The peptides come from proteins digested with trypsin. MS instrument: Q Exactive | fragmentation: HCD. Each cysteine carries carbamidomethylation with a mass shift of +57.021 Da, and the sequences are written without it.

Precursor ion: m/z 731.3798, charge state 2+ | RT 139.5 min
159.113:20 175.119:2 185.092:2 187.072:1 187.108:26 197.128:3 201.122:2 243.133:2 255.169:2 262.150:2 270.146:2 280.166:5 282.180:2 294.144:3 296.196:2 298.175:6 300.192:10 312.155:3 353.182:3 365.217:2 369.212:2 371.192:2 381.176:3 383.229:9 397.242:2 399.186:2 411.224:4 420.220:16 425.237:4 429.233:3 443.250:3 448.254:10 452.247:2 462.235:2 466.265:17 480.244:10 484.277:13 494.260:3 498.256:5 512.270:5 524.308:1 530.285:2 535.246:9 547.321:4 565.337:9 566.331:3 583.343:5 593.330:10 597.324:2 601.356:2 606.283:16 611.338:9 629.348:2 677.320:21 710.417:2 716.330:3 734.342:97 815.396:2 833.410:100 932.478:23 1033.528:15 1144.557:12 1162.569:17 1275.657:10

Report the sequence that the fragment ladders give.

Since the precursor at m/z 731.3798 has charge 2+, its neutral mass is 1460.745 Da.

Beginning at water plus a proton (19.018), read the y ions from the C-terminus:
y1 175.119: +156.101 = R
y2 262.150: +87.031 = S
y4 420.220: +158.070 = a gap consistent with A + S, or G + T
y5 535.246: +115.026 = D
y6 606.283: +71.037 = A
y7 677.320: +71.037 = A
y8 734.342: +57.022 = G
y9 833.410: +99.068 = V
y10 932.478: +99.068 = V
y11 1033.528: +101.050 = T
y12 1162.569: +129.041 = maybe E
y13 1275.657: +113.088 = L/I
Step from the last y ion to MH+: 186.10 = a gap consistent with W, or S + V

From a start of one proton (1.007), the b ions read from the N-terminal end:
b2 187.108: +186.101 = a gap consistent with S + V
b3 300.192: +113.084 = L/I
b4 429.233: +129.041 = maybe E
b5 530.285: +101.052 = T
b6 629.348: +99.063 = V

Putting the steps together: [gap 186.101]L[gap 129.041]TVVGAAD[gap 158.070]SR. This is not a full sequence. L = Leu or Ile.

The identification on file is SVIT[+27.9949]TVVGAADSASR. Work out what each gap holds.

- SV: calculated 186.100, observed 186.101
- T[+27.9949]: calculated 129.043, observed 129.041
- SA: calculated 158.069, observed 158.070
The peptide's calculated mass is 1460.747 Da.

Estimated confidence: 90%
Assignments: y1 = 175.119, y2 = 262.150, y4 = 420.220, y5 = 535.246, y6 = 606.283, y7 = 677.320, y8 = 734.342, y9 = 833.410, y10 = 932.478, y11 = 1033.528, y12 = 1162.569, y13 = 1275.657, b2 = 187.108, b3 = 300.192, b4 = 429.233, b5 = 530.285, b6 = 629.348, y8-H2O = 716.330, y9-H2O = 815.396, y12-H2O = 1144.557, b3-H2O = 282.180, b4-H2O = 411.224, b5-H2O = 512.270, b6-H2O = 611.338, a2 = 159.113, a6 = 601.356, internal AD = 187.072, internal TV = 201.122, internal IT[+27.9949] = 243.133, internal VIT[+27.9949]T = 443.250